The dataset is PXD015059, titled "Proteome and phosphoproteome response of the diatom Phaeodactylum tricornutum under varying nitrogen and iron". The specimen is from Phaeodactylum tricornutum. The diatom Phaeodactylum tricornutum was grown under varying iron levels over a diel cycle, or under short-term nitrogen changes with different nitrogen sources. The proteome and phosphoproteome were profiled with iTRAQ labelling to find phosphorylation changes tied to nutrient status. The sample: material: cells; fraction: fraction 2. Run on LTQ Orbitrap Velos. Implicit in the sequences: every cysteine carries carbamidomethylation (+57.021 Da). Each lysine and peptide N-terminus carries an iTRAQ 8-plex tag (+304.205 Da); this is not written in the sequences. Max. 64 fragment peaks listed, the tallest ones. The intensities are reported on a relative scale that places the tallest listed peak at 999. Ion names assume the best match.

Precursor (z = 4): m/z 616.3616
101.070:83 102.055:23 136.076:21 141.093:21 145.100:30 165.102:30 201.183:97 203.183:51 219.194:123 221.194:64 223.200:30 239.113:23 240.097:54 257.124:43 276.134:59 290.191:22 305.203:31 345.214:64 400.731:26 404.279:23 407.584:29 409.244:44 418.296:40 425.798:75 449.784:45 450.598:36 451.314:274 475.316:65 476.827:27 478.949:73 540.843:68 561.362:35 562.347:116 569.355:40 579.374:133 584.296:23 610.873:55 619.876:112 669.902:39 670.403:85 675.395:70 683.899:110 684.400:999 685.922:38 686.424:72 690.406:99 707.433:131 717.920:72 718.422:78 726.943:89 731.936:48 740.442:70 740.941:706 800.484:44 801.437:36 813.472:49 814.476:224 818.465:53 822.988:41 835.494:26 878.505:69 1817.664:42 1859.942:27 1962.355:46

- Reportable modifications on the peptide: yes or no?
  No.

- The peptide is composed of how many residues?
  Peptide length = 13 residues.

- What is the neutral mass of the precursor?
  That works out to 2461.417 Da: (m/z − 1.00728) × 4.

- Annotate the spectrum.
  - y1, 451.314
- y2, 579.374
- y2++, 290.191
- y3, 707.433
- y4, 835.494
- b1, 418.296
- b2++, 425.798
- b4++, 540.843
- b5++, 569.355
- b6++, 619.876
- b7++, 684.400
- b8++, 740.941
- b9++, 814.476
- b10++, 878.505
- y2-H2O, 561.362
- y2-NH3, 562.347
- y3-NH3, 690.406
- y4-NH3, 818.465
- b6-H2O++, 610.873
- b7-H2O++, 675.395
- b8-H2O++, 731.936
- int(QQ), 257.124
- int(FQ), 276.134
- immonium Q, 101.070
- immonium E, 102.055

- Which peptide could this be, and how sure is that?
  LKTEGTELFQQQK, probability 99%

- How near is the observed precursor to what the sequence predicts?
  A theoretical m/z of 616.3650 puts the error at -5.5 ppm.